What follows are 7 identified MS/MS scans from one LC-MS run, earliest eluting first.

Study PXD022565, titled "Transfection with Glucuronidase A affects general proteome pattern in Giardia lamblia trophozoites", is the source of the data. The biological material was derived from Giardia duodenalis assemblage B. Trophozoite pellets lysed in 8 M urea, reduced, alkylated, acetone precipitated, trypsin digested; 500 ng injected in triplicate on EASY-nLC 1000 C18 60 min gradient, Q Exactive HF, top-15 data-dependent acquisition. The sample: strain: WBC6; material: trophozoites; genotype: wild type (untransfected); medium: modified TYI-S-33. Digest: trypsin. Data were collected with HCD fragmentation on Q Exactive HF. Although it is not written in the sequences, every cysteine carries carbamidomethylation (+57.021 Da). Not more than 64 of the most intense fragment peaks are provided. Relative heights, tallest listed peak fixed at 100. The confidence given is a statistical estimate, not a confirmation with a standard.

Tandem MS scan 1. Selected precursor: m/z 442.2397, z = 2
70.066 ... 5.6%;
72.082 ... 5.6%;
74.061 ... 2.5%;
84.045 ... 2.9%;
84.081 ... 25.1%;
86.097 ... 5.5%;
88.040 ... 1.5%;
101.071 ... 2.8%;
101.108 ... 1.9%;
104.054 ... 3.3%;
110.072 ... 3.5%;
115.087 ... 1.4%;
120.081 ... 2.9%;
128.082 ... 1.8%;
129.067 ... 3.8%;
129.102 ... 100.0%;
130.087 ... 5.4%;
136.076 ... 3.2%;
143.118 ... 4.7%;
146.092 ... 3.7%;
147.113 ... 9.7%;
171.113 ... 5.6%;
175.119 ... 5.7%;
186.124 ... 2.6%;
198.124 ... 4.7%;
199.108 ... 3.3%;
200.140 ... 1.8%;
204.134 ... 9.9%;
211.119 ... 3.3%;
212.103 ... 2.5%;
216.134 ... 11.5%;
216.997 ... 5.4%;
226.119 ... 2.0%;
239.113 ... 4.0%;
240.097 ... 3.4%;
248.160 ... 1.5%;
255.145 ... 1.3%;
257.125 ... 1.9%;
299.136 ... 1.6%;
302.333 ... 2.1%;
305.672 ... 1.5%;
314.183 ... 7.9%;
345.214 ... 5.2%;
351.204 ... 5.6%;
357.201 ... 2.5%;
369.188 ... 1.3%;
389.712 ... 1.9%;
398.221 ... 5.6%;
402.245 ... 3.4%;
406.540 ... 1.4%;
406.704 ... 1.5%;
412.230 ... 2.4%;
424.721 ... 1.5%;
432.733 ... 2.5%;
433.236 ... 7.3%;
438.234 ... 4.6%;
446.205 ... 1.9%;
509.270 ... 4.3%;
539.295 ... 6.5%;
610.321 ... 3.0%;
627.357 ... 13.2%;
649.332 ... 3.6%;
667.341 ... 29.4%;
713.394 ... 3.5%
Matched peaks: immonium T = 74.061, immonium K-NH3 = 84.081, immonium K = 101.108, immonium F = 120.081, y1-H2O = 129.102, y1-NH3 = 130.087, y1 = 147.113, y2-H2O = 186.124, b2-H2O = 198.124, b2-NH3 = 199.108, y2 = 204.134, b2 = 216.134, y3 = 351.204, y8-NH3 2+ = 389.712, y8 2+ = 398.221, precursor-H2O 2+ = 432.733, precursor-H2O 2+ iso1 = 433.236, y4 = 438.234, y5 = 509.270, y6 = 610.321, y7-H2O = 649.332, y7 = 667.341
Top candidate: SKGTASFGK selected as M+1, probability 0.90

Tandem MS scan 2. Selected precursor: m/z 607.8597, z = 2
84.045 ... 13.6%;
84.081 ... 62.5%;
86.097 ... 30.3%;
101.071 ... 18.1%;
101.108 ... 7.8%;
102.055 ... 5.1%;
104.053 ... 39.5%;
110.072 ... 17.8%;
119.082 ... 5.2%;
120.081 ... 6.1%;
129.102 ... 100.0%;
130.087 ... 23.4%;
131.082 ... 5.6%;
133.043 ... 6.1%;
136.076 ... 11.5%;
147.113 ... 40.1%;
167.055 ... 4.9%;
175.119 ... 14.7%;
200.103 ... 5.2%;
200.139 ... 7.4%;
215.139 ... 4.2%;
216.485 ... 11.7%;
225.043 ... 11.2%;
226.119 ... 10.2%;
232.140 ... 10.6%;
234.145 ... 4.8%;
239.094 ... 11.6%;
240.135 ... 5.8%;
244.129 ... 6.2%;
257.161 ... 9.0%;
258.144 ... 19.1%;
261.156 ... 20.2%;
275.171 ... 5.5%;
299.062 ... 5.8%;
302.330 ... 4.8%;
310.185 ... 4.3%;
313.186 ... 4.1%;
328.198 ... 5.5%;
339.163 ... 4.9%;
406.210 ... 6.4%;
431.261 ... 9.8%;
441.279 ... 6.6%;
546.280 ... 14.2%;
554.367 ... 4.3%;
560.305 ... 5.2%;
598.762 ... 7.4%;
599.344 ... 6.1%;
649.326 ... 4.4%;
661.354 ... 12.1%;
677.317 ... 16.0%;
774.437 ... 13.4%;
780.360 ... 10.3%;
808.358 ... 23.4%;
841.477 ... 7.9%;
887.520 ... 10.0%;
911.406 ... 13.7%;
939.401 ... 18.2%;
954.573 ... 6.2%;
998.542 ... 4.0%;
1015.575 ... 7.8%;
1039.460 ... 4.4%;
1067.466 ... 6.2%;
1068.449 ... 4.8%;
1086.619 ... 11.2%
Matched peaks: immonium E-H2O = 84.045, immonium K-NH3 = 84.081, immonium L/I = 86.097, immonium Q = 101.071, a1 = 101.108, immonium E = 102.055, y1-H2O = 129.102, y1-NH3 = 130.087, y1 = 147.113, b2 = 200.139, y2-NH3 = 244.129, y2 = 261.156, b3-H2O = 310.185, int. AQI = 313.186, b3 = 328.198, y4 = 431.261, b4 = 441.279, b5 = 554.367, y5 = 560.305, precursor-NH3 2+ = 599.344, y6 = 661.354, y7 = 774.437, b8 = 841.477, y8 = 887.520, b9 = 954.573, y9-NH3 = 998.542, y9 = 1015.575, y10 = 1086.619
Top candidate: KAQILTEGLNK, probability 0.99
Probable second peptide in the scan: RFNQMMMQK (2+, m/z 607.28): y2 = 275.171, y3 = 406.210, b4 = 546.280, b5 = 677.317, b6 = 808.358, b7 = 939.401, b8 = 1067.466

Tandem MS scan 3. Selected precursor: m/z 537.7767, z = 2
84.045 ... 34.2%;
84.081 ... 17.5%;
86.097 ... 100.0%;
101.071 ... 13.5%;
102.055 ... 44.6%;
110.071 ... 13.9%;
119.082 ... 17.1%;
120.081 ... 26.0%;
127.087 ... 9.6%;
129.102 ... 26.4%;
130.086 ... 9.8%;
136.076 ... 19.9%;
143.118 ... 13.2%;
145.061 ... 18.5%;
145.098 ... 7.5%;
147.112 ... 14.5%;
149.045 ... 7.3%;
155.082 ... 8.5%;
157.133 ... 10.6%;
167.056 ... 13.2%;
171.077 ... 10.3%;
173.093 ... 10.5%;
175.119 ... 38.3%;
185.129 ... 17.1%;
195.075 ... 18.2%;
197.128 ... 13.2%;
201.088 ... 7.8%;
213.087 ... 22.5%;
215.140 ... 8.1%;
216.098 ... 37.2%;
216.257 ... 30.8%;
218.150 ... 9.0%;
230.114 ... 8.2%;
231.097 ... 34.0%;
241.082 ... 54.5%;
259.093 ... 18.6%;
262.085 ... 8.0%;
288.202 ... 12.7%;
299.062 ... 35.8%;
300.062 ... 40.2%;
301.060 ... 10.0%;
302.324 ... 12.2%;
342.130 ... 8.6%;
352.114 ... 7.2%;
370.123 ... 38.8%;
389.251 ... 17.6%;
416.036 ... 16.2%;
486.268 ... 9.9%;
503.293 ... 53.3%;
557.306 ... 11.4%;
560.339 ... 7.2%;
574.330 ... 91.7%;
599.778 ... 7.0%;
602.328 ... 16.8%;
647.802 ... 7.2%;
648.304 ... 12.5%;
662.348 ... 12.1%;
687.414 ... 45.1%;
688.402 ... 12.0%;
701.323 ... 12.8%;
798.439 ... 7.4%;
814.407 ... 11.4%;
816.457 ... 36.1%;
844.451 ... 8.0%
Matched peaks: immonium E-H2O = 84.045, immonium L/I = 86.097, a1 = 102.055, int. LA-CO = 157.133, y1 = 175.119, int. LA = 185.129, int. TI-H2O = 197.128, int. TI = 215.140, int. NT = 216.098, a2 = 231.097, b2-H2O = 241.082, b2 = 259.093, y2 = 288.202, b3-H2O = 370.123, y3 = 389.251, y4-NH3 = 486.268, y4 = 503.293, y5-NH3 = 557.306, y5 = 574.330, y6 = 687.414, y7-H2O = 798.439, y7 = 816.457
Top candidate: EEELANTIR, probability 0.99

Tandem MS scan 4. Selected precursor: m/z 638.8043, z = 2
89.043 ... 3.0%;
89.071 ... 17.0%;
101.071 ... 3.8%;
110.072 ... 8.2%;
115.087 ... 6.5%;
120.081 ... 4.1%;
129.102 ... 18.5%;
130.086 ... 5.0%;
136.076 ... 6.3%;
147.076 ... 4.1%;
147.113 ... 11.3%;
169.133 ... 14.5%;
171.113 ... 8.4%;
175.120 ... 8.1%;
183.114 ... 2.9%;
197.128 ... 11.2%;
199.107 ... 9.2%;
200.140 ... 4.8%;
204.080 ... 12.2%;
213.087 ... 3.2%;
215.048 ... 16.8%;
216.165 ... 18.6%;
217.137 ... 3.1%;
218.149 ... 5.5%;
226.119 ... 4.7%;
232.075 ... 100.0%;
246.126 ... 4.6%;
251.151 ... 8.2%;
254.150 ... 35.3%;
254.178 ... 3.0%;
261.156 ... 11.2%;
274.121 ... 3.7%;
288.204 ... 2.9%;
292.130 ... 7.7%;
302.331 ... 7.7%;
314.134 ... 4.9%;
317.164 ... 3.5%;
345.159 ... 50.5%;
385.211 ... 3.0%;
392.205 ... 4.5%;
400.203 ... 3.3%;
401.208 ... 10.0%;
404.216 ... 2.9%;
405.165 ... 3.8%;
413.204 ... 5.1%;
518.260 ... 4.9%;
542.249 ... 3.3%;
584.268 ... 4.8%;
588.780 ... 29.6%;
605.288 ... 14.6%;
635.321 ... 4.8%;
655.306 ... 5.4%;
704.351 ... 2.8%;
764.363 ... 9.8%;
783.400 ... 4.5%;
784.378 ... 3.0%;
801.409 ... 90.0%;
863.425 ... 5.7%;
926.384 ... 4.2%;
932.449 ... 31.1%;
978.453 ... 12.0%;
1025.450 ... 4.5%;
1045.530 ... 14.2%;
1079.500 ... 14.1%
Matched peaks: y1-H2O = 129.102, y1-NH3 = 130.086, y1 = 147.113, y2-H2O = 200.140, a2 = 204.080, y2 = 218.149, b2 = 232.075, int. CI-CO = 246.126, int. CI = 274.121, a3 = 317.164, b3 = 345.159, y8-H2O 2+ = 392.205, y8 2+ = 401.208, y4 = 404.216, int. CIM = 405.165, y5 = 518.260, int. PVSNGE = 584.268, y6 = 605.288, y7 = 704.351, y8-H2O = 783.400, y8-NH3 = 784.378, y8 = 801.409, y9 = 932.449, y10 = 1045.530
Top candidate: ACIMPVSNGEAK, probability 0.99
Probable second peptide in the scan: VPTDVECTINK (2+, m/z 638.32): b2 = 197.128, y2 = 261.156, b4 = 413.204, y5 = 635.321, y6 = 764.363, y7 = 863.425, y8 = 978.453, y9 = 1079.500

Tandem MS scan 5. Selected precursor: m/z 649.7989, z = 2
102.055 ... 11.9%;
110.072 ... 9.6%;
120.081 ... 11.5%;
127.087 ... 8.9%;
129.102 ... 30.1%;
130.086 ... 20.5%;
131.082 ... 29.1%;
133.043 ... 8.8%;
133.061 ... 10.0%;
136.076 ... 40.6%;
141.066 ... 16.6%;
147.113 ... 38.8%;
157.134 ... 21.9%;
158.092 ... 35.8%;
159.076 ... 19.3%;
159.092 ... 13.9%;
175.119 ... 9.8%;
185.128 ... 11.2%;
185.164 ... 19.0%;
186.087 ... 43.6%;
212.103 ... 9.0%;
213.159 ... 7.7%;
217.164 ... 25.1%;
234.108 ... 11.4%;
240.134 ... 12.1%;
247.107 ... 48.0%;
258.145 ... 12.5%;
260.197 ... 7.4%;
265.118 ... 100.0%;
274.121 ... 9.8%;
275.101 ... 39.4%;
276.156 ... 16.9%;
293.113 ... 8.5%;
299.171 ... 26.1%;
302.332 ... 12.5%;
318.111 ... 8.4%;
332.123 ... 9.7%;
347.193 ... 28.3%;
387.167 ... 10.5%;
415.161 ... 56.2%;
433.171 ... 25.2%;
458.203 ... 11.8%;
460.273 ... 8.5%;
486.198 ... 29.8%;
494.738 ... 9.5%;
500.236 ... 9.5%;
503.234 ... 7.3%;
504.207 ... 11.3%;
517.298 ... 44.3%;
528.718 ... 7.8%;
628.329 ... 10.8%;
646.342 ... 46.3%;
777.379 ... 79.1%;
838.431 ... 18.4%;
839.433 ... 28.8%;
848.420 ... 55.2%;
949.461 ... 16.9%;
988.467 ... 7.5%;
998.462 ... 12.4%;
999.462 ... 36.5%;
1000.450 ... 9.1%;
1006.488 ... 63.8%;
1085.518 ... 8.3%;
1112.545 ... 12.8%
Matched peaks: a1 = 102.055, y1-H2O = 129.102, y1-NH3 = 130.086, int. GT-CO = 131.082, immonium Y = 136.076, int. GT-H2O = 141.066, y1 = 147.113, int. LA-CO = 157.134, int. GT = 159.076, int. LA = 185.128, y2-H2O = 258.145, a2 = 265.118, b2-H2O = 275.101, y2 = 276.156, b2 = 293.113, int. MEG = 318.111, b3-H2O = 332.123, y3 = 347.193, b4-H2O = 433.171, y4 = 460.273, y10-H2O 2+ = 494.738, b5-H2O = 504.207, y5 = 517.298, y6-H2O = 628.329, y6 = 646.342, y7 = 777.379, y8 = 848.420, y9 = 949.461, y10 = 1006.488
Top candidate: EYGTAMEGLAEK, probability 0.99

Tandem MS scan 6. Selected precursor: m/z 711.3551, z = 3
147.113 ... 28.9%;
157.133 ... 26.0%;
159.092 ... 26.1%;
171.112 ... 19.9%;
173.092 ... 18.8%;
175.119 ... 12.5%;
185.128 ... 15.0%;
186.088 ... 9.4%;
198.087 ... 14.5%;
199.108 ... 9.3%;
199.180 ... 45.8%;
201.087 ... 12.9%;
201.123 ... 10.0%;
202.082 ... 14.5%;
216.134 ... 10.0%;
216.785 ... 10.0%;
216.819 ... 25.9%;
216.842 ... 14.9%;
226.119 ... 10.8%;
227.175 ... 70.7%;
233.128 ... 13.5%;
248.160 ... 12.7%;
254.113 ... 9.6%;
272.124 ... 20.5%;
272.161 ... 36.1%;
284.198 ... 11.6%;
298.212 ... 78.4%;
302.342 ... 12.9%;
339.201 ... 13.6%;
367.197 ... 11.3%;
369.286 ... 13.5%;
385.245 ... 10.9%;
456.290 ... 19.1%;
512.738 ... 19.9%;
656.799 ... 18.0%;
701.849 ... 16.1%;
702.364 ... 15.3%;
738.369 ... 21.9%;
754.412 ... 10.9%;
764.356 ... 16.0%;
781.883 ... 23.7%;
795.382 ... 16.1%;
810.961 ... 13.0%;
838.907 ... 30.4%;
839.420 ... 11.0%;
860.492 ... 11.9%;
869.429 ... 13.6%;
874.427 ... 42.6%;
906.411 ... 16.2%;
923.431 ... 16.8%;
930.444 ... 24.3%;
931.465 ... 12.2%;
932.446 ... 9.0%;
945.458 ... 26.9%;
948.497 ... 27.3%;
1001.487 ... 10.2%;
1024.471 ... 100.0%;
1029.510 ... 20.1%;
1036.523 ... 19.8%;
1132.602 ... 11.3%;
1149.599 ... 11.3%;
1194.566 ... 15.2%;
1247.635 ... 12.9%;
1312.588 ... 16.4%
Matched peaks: y1 = 147.113, immonium W = 159.092, a2 = 173.092, b2 = 201.087, b3-H2O = 254.113, b3 = 272.124, int. AIS = 272.161, b4-H2O = 367.197, y13 2+ = 781.883, y14 2+ = 838.907, y15 2+ = 874.427, y8-NH3 = 931.465, y8 = 948.497, y10 = 1132.602, y11 = 1247.635
Top candidate: EAALANWEDAISEKETNLK, probability 0.99

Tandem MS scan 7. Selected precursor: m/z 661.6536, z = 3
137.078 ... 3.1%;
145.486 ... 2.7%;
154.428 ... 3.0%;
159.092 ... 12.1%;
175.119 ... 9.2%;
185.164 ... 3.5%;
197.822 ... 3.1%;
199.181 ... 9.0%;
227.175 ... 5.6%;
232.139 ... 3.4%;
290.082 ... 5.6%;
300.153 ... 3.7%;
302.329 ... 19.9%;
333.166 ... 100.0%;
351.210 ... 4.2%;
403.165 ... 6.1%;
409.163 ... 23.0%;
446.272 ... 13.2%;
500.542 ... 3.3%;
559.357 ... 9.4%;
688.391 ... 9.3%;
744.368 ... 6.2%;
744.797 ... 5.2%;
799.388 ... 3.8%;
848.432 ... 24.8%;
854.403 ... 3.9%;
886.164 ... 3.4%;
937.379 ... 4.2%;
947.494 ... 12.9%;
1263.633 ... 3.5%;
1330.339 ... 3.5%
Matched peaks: immonium W = 159.092, y1 = 175.119, y2 = 232.139, b3 = 300.153, int. CEL = 403.165, y4 = 446.272, y5 = 559.357, y6 = 688.391, y7 = 848.432, b8 = 937.379, y8 = 947.494, y11 = 1263.633
Top candidate: ADIWSFGCVVCELLTGR, probability 0.99